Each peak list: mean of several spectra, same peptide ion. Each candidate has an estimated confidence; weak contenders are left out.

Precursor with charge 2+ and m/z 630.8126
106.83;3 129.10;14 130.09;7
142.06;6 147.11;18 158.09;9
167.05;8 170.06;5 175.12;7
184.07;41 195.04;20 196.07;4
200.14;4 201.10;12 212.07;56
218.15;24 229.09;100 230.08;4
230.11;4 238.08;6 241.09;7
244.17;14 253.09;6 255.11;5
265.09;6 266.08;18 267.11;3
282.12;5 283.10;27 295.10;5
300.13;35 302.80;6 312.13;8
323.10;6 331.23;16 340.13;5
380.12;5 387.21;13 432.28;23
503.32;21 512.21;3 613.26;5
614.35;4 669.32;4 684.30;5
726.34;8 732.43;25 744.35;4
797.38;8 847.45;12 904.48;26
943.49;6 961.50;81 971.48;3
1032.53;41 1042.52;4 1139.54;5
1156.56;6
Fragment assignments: 147.11 (y1) | 218.15 (y2) | 331.23 (y3) | 432.28 (y4) | 503.32 (y5) | 732.43 (y7) | 847.45 (y8) | 904.48 (y9) | 961.50 (y10) | 1032.53 (y11) | 229.09 (b2) | 300.13 (b3) | 129.10 (y1-H2O) | 130.09 (y1-NH3) | 200.14 (y2-H2O) | 614.35 (y6-NH3) | 943.49 (y10-H2O) | 212.07 (b2-NH3) | 282.12 (b3-H2O) | 283.10 (b3-NH3) | 340.13 (b4-NH3) | 201.10 (a2) | 230.08 (internal GGD) | 230.11 (internal TQ)
Proposed peptide: NNAGGDTQATLAK (confidence 0.99)
PTMs: none; Theoretical neutral mass: 1259.6106 Da; Matched intensity: 68%; Bond coverage: 10 of 12; Residues the ladder does not order: T7-Q8

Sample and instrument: Derived from Escherichia coli. Fragmentation was done with HCD.